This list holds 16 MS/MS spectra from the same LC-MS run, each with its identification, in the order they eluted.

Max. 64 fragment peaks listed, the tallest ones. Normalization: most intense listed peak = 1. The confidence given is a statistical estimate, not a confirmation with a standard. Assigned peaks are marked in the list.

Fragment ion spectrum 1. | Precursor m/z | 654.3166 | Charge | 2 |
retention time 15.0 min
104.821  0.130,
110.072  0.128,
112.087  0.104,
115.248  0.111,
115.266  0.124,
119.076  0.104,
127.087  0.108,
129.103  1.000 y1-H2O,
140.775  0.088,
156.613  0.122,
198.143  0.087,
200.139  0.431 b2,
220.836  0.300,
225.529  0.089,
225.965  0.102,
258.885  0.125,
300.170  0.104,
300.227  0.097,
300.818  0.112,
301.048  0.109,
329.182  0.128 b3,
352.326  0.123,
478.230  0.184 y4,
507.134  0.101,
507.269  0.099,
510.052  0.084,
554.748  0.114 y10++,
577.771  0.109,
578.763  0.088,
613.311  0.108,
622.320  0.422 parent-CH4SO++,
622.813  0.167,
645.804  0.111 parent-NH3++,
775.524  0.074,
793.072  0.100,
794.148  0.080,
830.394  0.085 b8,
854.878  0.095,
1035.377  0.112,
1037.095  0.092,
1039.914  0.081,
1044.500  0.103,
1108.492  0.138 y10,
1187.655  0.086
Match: AKEDSGNKPM(+15.99)SK (prob. 90%)
Molecular formula: C52H90N16O21S | Backbone bonds with an ion: 3 of 11 | Protein match: Survival of motor neuron-related-splicing factor 30 (SMNDC1, O75940)

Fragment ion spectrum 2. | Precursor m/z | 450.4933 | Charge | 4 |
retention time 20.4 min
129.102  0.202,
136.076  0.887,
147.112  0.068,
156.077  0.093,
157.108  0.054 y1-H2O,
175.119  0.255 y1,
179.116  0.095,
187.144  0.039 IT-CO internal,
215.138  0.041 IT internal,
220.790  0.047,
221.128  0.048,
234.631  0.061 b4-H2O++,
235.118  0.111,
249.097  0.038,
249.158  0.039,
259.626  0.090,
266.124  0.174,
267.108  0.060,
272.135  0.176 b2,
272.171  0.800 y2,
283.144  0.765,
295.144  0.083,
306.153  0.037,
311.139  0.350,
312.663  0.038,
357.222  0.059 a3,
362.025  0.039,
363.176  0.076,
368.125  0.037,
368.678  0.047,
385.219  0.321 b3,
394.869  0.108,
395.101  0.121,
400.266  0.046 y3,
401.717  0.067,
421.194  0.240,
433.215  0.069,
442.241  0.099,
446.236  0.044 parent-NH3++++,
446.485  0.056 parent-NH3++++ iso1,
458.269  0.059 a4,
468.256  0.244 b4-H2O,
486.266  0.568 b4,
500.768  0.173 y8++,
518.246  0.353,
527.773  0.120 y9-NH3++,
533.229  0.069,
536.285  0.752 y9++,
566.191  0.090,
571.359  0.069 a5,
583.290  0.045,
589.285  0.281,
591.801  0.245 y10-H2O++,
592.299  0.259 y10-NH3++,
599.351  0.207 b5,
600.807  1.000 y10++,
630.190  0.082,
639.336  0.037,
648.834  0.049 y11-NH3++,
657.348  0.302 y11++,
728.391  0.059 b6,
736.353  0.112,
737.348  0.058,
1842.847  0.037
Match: RDITLEASRENNKPR (prob. 99%)
Molecular formula: C73H127N27O26 | Backbone bonds with an ion: 9 of 14 | Protein match: Serine/threonine-protein phosphatase 2A 55 kDa regulatory subunit B alpha isoform (PPP2R2A, P63151)

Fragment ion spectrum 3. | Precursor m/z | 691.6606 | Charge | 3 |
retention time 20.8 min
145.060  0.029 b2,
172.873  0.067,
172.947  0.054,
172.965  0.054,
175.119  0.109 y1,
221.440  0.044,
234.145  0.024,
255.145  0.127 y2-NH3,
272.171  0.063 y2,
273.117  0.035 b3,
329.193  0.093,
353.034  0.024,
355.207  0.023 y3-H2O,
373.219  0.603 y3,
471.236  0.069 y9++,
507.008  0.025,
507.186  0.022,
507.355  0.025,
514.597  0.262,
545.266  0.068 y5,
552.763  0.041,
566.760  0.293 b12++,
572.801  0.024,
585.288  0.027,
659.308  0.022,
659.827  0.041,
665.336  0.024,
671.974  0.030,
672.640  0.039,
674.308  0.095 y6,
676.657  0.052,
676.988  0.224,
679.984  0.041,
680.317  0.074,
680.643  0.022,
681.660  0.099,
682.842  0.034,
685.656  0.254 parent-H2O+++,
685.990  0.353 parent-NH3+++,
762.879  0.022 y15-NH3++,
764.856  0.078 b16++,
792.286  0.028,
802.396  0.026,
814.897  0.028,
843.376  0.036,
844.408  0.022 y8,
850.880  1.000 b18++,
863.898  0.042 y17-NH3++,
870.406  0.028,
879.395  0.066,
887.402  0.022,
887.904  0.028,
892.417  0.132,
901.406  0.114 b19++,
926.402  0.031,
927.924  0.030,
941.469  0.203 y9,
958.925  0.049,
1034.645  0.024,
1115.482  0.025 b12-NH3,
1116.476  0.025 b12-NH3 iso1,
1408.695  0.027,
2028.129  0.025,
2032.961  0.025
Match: SGQGSDRGSGSRPGIEGDTPR (prob. 90%)
Molecular formula: C80H133N31O34 | Backbone bonds with an ion: 9 of 20 | Protein match: Isoform LCRMP-4 of Dihydropyrimidinase-related protein 3 (DPYSL3, Q14195-2)

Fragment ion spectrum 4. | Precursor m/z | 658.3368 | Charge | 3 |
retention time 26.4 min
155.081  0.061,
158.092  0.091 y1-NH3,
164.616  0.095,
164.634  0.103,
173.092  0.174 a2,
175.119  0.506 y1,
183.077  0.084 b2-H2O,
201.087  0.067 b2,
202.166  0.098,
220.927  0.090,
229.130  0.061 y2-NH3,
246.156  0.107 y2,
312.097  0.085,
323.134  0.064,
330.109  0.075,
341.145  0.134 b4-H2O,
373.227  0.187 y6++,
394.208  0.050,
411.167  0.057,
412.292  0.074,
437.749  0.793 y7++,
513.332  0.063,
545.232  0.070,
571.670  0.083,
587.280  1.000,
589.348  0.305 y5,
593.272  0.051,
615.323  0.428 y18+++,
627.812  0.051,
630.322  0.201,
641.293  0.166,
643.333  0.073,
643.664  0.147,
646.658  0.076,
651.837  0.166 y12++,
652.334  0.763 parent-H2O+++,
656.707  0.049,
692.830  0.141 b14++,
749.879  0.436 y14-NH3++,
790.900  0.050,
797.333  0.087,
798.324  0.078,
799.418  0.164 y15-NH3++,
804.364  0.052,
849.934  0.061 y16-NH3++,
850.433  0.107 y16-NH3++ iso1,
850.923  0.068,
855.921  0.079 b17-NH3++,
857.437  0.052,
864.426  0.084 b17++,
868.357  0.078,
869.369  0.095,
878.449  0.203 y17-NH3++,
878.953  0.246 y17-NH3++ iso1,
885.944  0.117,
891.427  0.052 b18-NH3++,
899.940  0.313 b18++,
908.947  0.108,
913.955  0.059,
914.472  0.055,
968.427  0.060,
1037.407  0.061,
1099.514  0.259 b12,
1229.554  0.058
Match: EAGTVGRGGGQEERPFVAR (prob. 90%)
Molecular formula: C82H133N29O28 | Backbone bonds with an ion: 8 of 18 | Protein match: Ketosamine-3-kinase (FN3KRP, Q9HA64)

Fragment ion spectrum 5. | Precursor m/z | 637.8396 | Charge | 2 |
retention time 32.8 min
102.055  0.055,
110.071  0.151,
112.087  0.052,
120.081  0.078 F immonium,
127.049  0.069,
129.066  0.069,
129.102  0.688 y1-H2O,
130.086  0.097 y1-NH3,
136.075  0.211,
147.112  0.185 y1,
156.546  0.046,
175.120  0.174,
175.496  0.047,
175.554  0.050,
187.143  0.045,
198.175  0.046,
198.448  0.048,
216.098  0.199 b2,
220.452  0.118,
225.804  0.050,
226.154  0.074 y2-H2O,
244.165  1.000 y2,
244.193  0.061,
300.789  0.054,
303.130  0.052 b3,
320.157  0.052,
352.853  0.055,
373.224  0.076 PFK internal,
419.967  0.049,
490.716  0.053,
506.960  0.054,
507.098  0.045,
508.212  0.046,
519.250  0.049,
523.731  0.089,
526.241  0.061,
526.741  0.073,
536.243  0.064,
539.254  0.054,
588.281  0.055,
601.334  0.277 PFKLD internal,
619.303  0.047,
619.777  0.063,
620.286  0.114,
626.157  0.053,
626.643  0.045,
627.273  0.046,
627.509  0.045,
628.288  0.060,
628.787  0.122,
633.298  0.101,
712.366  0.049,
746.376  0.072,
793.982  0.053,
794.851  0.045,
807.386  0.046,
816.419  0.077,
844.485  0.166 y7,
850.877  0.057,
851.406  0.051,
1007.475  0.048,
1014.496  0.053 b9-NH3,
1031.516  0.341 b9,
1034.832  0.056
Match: TNSQPFKLDPK (prob. 98%)
Molecular formula: C57H91N15O18 | Backbone bonds with an ion: 5 of 10

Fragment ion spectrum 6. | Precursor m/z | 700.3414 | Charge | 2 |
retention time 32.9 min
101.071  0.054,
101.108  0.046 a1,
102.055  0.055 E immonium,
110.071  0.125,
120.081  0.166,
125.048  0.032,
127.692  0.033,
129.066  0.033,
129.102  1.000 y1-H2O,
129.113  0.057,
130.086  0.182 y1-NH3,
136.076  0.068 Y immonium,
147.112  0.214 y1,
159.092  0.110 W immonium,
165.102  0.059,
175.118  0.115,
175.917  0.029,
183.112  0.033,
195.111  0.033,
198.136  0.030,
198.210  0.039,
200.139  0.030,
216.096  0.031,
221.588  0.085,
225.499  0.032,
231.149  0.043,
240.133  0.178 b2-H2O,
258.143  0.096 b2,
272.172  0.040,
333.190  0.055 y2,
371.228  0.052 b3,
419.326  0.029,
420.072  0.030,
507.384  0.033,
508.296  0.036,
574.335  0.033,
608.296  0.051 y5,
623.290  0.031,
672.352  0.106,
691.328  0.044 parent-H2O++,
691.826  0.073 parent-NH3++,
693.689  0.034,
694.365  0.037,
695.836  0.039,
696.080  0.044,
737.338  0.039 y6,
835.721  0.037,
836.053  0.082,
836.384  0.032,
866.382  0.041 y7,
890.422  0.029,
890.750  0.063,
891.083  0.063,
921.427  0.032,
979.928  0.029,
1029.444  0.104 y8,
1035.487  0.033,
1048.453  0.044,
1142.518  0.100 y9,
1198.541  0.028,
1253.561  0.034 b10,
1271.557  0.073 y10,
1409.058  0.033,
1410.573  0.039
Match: KEIYEESSTWK (prob. 99%)
Molecular formula: C63H94N14O22 | Backbone bonds with an ion: 8 of 10 | Protein match: Molybdopterin synthase catalytic subunit (MOCS2, O96007)

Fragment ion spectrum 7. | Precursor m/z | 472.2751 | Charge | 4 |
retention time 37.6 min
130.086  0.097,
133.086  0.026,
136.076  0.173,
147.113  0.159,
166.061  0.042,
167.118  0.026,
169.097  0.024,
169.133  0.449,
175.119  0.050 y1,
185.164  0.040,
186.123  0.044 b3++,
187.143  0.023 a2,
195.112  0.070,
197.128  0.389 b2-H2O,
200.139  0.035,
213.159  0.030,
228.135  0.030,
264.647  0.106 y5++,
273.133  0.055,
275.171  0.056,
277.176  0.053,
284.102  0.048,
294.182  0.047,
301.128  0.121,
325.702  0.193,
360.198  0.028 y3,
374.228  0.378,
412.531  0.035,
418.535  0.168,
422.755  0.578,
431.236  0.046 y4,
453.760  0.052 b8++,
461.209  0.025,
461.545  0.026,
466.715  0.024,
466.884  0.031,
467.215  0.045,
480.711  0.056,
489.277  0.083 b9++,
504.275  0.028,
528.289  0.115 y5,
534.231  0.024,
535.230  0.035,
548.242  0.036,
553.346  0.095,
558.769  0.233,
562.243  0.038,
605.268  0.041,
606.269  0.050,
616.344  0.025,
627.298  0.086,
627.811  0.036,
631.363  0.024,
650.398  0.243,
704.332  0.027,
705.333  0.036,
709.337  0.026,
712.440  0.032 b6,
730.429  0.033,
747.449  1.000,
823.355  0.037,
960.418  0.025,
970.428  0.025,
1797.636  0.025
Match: TLRDLIHGAPVGKPAANR (prob. 90%)
Molecular formula: C82H140N28O23 | Backbone bonds with an ion: 8 of 17 | Protein match: Structural maintenance of chromosomes protein 1A (SMC1A, Q14683)
Another precursor seems to contribute: VPPPPPIAR/2 at m/z 472.29, with 294.182 -> b3, 553.346 -> y5, 650.398 -> y6, 747.449 -> y7

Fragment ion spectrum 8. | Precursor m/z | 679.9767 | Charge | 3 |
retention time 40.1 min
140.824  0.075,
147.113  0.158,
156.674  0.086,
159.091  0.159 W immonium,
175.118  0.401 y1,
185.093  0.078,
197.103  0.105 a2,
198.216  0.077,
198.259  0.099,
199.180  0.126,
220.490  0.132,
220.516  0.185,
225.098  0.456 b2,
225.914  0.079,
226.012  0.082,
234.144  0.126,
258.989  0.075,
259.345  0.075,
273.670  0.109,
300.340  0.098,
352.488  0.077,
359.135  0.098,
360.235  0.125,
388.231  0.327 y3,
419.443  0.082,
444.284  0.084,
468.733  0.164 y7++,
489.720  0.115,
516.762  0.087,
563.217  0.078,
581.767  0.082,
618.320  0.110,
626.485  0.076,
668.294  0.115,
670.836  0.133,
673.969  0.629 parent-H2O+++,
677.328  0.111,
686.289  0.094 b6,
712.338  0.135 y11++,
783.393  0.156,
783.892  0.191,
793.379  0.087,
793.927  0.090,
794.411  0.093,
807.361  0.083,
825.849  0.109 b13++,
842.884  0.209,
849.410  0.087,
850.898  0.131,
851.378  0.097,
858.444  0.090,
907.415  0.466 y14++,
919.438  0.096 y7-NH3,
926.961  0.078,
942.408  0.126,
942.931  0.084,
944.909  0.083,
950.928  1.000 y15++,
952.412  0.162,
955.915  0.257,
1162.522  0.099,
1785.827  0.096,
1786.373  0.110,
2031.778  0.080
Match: HSENFAWTENRYDVNR (prob. 99%)
Molecular formula: C88H124N28O29 | Backbone bonds with an ion: 7 of 15 | Protein match: Vasculin (GPBP1, Q86WP2)

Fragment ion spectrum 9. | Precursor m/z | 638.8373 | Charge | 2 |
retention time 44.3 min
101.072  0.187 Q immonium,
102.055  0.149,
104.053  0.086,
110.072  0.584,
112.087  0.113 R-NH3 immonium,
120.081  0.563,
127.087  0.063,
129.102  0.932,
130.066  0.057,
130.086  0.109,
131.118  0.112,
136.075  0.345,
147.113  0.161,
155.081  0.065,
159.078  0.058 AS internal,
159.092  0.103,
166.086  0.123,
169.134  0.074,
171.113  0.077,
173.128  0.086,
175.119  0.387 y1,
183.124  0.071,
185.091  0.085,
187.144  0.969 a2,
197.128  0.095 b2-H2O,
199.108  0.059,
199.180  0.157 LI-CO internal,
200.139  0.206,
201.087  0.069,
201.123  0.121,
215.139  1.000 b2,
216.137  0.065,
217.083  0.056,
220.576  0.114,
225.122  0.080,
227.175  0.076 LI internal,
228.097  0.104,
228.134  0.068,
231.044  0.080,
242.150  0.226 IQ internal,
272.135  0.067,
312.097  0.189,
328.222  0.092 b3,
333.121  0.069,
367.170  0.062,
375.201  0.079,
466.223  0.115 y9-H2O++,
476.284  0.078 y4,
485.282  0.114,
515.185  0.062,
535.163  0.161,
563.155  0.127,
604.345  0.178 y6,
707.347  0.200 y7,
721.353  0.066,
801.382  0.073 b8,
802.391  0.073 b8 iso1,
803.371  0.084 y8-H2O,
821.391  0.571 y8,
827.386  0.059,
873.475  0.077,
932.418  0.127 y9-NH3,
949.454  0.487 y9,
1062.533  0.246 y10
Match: TLIQNCGASTIR (prob. 99%)
Molecular formula: C52H93N17O18S | Backbone bonds with an ion: 7 of 11 | Protein match: T-complex protein 1 subunit gamma (CCT3, P49368)

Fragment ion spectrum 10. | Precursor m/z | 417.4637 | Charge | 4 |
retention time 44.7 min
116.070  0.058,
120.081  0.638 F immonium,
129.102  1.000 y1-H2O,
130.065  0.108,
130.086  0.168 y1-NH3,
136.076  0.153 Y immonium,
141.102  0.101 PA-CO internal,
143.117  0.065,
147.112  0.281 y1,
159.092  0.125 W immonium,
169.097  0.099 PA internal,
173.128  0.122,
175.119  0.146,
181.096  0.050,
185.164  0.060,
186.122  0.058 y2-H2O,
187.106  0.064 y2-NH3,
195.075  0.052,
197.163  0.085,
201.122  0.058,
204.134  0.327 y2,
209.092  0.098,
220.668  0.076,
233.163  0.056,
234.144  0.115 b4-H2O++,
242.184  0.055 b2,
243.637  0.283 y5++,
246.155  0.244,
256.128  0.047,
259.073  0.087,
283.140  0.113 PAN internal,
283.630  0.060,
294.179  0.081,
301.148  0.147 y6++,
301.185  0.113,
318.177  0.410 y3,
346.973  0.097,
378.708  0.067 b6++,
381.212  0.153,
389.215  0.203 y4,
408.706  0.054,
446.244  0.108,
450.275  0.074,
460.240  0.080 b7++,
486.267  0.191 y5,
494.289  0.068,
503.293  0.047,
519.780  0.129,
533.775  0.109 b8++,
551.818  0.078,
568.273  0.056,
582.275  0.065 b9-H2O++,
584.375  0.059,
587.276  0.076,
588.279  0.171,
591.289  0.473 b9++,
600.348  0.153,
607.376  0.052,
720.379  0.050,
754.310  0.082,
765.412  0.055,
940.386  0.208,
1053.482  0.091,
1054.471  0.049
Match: KLWGDRYFDPANGK (prob. 99%)
Molecular formula: C77H111N21O21 | Backbone bonds with an ion: 9 of 13 | Protein match: Elongation factor 2 (EEF2, P13639)

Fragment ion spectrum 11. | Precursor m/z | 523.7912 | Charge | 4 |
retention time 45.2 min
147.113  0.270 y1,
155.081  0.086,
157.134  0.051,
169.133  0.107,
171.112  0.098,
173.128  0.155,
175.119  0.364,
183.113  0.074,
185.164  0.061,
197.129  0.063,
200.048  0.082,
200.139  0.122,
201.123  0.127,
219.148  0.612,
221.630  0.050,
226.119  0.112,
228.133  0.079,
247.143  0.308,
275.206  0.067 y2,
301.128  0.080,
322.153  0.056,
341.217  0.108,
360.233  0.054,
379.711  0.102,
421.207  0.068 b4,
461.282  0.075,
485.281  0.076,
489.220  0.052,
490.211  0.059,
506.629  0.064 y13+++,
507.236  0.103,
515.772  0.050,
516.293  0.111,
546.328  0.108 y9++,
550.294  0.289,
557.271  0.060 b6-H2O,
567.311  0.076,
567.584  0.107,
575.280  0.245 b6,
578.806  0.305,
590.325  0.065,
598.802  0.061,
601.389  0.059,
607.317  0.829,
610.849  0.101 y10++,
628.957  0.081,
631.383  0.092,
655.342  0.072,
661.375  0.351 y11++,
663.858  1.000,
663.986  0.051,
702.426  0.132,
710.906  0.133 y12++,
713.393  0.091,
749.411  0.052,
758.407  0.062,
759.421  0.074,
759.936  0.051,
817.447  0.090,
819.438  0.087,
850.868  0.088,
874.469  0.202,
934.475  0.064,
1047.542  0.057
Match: YGLSPGPVTESTRPVYLKK (prob. 90%)
Molecular formula: C96H154N24O28 | Backbone bonds with an ion: 8 of 18 | Protein match: Inner nuclear membrane protein Man1 (LEMD3, Q9Y2U8)

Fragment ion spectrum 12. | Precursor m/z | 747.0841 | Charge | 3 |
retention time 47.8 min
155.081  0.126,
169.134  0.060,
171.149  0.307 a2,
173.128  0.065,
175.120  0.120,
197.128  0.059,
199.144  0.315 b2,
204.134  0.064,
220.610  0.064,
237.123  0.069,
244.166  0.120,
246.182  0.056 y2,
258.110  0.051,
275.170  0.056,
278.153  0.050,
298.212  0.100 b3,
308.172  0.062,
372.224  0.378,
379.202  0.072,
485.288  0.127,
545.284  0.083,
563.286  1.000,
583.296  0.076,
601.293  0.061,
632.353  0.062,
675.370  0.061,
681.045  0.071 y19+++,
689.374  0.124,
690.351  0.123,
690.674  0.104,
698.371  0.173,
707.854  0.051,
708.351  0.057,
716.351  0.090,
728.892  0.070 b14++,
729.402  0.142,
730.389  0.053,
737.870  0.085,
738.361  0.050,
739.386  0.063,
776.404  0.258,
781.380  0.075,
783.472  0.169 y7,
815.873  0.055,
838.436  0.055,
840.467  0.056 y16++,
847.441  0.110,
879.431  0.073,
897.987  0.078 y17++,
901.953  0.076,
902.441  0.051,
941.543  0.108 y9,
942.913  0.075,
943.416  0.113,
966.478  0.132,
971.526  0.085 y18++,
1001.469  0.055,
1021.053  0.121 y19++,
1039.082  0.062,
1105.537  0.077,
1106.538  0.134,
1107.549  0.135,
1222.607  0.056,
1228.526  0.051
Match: VVVFDKTGTITHGTPVVNQVK (prob. 90%)
Molecular formula: C101H167N27O30 | Backbone bonds with an ion: 7 of 20 | Protein match: Copper-transporting ATPase 1 (ATP7A, Q04656)

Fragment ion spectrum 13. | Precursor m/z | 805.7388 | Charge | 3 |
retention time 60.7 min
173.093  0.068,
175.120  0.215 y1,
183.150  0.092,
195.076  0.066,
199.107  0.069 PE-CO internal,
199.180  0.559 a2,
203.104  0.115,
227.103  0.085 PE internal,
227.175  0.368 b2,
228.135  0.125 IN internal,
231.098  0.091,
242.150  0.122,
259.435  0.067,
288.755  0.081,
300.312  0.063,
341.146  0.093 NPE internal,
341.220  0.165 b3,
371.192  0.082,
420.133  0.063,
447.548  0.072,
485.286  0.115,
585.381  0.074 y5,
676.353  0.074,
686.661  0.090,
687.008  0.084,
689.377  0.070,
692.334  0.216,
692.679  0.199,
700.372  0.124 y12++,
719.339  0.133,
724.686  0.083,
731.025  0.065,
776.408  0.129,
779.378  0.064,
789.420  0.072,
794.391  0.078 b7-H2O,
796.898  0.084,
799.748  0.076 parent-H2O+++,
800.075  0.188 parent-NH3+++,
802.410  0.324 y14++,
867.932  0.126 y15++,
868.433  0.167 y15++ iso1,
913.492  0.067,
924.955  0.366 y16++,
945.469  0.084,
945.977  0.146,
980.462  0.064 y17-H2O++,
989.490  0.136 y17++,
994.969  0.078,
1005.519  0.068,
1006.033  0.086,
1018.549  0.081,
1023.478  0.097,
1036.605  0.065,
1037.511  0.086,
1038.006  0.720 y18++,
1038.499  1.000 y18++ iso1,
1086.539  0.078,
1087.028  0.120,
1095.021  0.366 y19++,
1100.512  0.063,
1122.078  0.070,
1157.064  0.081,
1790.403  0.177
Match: LINPENMGFEQSGQREPLTVR (prob. 90%)
Molecular formula: C103H167N31O34S | Backbone bonds with an ion: 9 of 20 | Protein match: Sacsin (SACS, Q9NZJ4)

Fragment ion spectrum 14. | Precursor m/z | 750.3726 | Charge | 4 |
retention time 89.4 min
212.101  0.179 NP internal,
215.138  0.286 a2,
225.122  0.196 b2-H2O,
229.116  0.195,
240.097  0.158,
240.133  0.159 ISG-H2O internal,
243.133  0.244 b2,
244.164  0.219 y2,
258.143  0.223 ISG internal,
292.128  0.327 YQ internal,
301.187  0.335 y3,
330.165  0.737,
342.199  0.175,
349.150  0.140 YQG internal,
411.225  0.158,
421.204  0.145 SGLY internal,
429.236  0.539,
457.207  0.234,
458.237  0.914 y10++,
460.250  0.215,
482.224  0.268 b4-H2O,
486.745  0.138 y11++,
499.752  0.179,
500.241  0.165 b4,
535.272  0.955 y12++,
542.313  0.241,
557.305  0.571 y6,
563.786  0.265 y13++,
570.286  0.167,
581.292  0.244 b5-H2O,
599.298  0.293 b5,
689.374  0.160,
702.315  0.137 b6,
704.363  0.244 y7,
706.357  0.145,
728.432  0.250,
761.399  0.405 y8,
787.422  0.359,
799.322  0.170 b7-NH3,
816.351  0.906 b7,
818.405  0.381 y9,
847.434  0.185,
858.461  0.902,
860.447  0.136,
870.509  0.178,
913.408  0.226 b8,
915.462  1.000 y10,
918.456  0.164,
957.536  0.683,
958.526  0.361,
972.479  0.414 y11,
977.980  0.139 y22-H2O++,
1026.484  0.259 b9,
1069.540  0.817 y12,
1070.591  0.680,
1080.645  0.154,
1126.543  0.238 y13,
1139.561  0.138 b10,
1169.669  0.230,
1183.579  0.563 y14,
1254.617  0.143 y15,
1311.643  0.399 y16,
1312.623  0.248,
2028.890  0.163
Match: ELEQVCNPIISGLYQGAGGPGPGGFGAQGPK (prob. 99%)
Molecular formula: C132H204N36O42S | Backbone bonds with an ion: 21 of 30 | Protein match: Heat shock 70 kDa protein 1A (HSPA1A, P0DMV8)

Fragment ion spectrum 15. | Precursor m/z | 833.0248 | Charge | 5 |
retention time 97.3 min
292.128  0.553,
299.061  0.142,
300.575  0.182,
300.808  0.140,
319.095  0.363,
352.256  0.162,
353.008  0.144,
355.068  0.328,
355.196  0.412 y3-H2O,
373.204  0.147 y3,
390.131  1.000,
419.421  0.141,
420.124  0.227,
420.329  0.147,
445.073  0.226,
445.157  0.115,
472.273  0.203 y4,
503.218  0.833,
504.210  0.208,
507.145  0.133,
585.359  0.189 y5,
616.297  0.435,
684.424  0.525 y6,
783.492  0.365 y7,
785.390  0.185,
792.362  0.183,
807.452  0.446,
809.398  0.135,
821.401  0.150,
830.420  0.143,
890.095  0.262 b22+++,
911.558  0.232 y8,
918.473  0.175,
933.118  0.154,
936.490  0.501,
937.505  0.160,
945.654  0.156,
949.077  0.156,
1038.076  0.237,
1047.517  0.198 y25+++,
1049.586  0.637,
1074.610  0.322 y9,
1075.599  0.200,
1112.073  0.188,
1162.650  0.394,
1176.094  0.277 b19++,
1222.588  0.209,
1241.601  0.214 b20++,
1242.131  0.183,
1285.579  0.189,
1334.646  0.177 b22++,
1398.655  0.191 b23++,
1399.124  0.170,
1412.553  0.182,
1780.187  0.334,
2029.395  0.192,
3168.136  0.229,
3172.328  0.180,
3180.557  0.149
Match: ILVLDDTNHERERLEQLFEMADQYQYQVVLVEPK (prob. 90%)
Molecular formula: C185H290N48O59S | Backbone bonds with an ion: 12 of 33 | Protein match: 2',3'-cyclic-nucleotide 3'-phosphodiesterase (CNP, P09543)

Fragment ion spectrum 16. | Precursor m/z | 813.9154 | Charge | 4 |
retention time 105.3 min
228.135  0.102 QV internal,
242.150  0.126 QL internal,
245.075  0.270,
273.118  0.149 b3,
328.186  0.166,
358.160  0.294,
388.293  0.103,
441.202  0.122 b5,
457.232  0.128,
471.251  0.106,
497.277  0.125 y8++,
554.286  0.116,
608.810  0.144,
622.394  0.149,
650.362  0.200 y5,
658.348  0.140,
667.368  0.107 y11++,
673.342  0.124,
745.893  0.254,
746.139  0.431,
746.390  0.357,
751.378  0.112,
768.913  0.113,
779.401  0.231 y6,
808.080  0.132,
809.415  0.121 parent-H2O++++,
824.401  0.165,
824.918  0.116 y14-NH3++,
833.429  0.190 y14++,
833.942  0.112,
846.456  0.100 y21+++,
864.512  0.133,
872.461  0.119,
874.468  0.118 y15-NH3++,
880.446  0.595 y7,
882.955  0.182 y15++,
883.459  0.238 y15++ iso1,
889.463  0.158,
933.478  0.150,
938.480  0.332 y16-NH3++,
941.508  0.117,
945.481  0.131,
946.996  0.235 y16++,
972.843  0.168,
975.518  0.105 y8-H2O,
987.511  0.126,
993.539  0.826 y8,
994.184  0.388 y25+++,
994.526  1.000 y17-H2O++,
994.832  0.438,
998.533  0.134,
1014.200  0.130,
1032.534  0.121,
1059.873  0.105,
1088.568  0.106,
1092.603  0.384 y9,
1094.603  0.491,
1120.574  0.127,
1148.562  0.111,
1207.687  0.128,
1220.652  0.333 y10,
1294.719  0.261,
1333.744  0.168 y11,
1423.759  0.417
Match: SANPAM(+15.99)QLDRFIQVCTQLQVLTEAFREK (prob. 90%)
Molecular formula: C141H230N40O44S2 | Backbone bonds with an ion: 13 of 27 | Protein match: Peflin (PEF1, Q9UBV8)

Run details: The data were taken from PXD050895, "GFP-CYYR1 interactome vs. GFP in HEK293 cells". Sample: Homo sapiens. GFP-Trap pull-down from transfected HEK293 lysates, on-bead trypsin/LysC digestion, C18 StageTip desalting; nanoLC (50 cm C18, 91 min gradient) on Q Exactive HF-X, data-dependent top-20 HCD, label-free quantification. Experimental condition: strain: HEK293; material: cell lysate; extract: GFP-Trap affinity pull-down. Protease used: trypsin. Measured on Q Exactive HF-X (HCD).